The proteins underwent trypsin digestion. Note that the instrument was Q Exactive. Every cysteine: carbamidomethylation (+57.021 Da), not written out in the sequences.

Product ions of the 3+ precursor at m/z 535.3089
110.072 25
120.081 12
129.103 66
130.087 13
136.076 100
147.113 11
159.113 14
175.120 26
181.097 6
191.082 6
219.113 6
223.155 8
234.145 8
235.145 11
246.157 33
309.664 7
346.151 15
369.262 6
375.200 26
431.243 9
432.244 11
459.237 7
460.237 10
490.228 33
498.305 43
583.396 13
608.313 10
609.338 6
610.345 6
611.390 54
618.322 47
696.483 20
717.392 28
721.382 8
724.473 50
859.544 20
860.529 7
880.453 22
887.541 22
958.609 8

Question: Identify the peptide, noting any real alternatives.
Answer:
1. RLVELLYVKDEAR - 99%

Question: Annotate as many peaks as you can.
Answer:
136.08 imm Y
611.39 b5
724.47 b6
618.32 y5
498.31 b4
490.23 y4
246.16 y2
717.39 y6
175.12 y1
375.20 y3
887.54 b7
880.45 y7
696.48 a6
859.54 a7
583.40 a5
309.66 y5 2+
369.26 b3
609.34 y10-H2O 2+

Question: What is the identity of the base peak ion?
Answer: Peak m/z 136.076 -> imm Y: the immonium ion of tyrosine.

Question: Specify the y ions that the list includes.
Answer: y1, y2, y3, y4, y5, y6 and y7.